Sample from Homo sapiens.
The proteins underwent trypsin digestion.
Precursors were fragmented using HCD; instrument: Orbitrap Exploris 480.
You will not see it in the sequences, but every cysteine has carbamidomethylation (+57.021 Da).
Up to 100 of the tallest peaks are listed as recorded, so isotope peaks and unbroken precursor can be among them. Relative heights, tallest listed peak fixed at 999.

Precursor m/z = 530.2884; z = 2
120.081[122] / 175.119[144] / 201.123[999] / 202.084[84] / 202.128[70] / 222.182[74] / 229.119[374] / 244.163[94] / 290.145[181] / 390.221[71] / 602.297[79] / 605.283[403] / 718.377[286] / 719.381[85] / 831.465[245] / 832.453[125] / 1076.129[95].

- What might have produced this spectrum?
  DILLSLDDR [0.99]

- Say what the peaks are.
  175.119,y1 +R
290.145,y2 +D
605.283,y5 +SLD
718.377,y6 +L
831.465,y7 +L
229.119,b2 +DI
201.123,a2
202.128,a2 iso1
719.381,y6 iso1

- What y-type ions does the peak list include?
  y1, y2, y5, y6 and y7.

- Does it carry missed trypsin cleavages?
  No, none.